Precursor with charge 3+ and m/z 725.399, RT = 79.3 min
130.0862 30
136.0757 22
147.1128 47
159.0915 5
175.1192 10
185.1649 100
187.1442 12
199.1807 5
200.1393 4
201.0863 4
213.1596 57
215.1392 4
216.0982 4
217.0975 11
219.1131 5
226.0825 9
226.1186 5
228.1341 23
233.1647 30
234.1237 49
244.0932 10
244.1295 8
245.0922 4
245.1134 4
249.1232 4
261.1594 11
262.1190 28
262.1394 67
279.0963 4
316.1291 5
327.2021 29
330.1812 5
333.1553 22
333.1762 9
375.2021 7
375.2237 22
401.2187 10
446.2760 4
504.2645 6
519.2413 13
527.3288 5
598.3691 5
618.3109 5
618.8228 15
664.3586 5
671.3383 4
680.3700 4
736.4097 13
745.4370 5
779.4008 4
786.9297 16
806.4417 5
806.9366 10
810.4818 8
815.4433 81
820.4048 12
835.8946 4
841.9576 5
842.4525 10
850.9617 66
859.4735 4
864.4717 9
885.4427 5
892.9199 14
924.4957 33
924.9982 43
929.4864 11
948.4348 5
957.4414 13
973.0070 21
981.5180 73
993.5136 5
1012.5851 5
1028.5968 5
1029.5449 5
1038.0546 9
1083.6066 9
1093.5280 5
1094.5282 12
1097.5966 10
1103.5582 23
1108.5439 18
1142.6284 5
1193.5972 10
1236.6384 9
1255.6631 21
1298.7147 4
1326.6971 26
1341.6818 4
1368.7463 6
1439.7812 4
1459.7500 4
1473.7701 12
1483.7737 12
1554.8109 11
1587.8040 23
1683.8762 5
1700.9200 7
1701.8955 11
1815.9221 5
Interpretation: VLNFAGTLVRPSVTTNEIDK (99%)
Modifications: none; Chemical formula: C96H160N26O31; Monoisotopic mass: 2173.1743 Da; Matched intensity: 66%; Bonds covered: 14 of 19; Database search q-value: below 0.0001; From protein: Methionine aminopeptidase (KK1_002431, A0A151SMY1); Location: 108-127; Organism: Cajanus cajan; Neutral mass: 2173.175 Da; Order not shown by the fragments: L8-R10, P11-V13
Interpreted peaks: y1 (147.11), y2 (262.14), y3 (375.22), y4 (504.26), y5 (618.31), y7 (820.40), y10 (1103.56), y13^2+ (736.41), y14^2+ (786.93), y15^2+ (815.44), y16 (1700.92), y16^2+ (850.96), y17^2+ (924.50), y18^2+ (981.52), y19^2+ (1038.05), b2 (213.16), b3 (327.20), y1-17 (130.09), y2-18 (244.13), y2-17 (245.11), y15-18^2+ (806.44), y15-17^2+ (806.94), y16-17 (1683.88), y16-18^2+ (841.96), y16-17^2+ (842.45), y18-17^2+ (973.01), y19-17^2+ (1029.54), a2 (185.16), int. TL-28 (187.14), int. LN-28 (200.14), int. TL (215.14), int. TN (216.10), int. FA (219.11), int. NE-18 (226.08), int. LN (228.13), int. NF-28 (234.12), int. NE (244.09), int. NF (262.12), int. NFA (333.16), int. LNF (375.20), y17^2+ iso1 (925.00)

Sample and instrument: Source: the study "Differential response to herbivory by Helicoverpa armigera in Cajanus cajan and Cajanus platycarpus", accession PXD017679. The sample material stems from Cajanus cajan. Sample conditions: material: leaf. Digestion: trypsin. The mass spectrometer was Q Exactive HF.